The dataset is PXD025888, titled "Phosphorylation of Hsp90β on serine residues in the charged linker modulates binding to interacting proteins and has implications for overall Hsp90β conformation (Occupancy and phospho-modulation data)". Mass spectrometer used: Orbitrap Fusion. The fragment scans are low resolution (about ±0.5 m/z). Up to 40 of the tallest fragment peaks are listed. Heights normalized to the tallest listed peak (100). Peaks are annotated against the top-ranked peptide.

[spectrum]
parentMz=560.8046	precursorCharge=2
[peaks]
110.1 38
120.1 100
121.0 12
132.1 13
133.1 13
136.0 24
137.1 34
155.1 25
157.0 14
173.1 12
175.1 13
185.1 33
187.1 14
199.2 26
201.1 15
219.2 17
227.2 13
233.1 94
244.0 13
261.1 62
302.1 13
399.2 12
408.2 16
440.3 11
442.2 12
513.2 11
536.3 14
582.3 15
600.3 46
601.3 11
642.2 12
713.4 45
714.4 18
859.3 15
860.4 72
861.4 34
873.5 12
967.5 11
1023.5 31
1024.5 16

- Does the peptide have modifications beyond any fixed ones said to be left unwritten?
  Yes, record a heavy SILAC label on R10.

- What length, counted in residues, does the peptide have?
  A total of 10 residues.

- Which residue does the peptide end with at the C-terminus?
  It is arginine (R).

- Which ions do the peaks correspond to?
  y1 +R[Label:13C(6)15N(4)]: 185.1
y4 +GSI: 442.2
y6 +GT: 600.3
y7 +L: 713.4
y8 +F: 860.4
y9 +Y: 1023.5
b2 +PY: 261.1
b3 +F: 408.2
y6-H2O: 582.3
b2-NH3: 244.0
a2: 233.1
imm F: 120.1
imm Y: 136.0
y6 isotope: 601.3
y7 isotope: 714.4
y8 isotope: 861.4
y9 isotope: 1024.5

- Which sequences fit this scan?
  PYFLGTGSIR[Label:13C(6)15N(4)] - very strong, 99%

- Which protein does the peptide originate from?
  Microprocessor complex subunit DGCR8 (DGCR8, Q8WYQ5), residues 332 to 341.

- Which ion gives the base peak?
  Ion imm F is the peak at m/z 120.1: the immonium ion of phenylalanine.